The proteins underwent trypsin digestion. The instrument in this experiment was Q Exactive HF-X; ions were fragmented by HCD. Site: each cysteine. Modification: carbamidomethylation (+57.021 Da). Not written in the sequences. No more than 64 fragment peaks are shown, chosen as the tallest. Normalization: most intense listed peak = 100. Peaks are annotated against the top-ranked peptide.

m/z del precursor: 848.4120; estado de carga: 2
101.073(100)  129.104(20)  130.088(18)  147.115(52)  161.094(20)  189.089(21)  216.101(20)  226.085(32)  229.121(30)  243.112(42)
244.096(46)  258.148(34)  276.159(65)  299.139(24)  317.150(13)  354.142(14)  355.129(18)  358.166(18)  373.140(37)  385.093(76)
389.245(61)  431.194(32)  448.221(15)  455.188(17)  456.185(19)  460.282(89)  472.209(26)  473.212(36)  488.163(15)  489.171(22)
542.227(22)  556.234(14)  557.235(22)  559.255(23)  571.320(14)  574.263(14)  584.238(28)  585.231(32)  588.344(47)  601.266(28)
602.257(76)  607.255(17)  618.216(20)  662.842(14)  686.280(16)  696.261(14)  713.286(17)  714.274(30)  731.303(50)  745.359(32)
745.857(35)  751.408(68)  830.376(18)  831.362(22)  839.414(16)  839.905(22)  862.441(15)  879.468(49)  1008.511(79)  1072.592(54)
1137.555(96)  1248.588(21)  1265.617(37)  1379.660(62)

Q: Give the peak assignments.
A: 147.115 y1, 276.159 y2, 389.245 y3, 460.282 y4, 588.344 y5, 751.408 y6, 879.468 y7, 1008.511 y8, 1137.555 y9, 1265.617 y10, 1379.660 y11, 189.089 b2, 317.150 b3, 431.194 b4, 559.255 b5, 129.104 y1-H2O, 130.088 y1-NH3, 258.148 y2-H2O, 571.320 y5-NH3, 862.441 y7-NH3, 1248.588 y10-NH3, 745.359 y12-H2O^2+, 745.857 y12-NH3^2+, 299.139 b3-H2O, 542.227 b5-NH3, 161.094 a2, 216.101 internal SQ, 243.112 internal QN, 101.073 immonium Q

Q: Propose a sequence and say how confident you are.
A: TSQNQEEQYQALEK - firm

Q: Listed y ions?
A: y1, y2, y3, y4, y5, y6, y7, y8, y9, y10 and y11.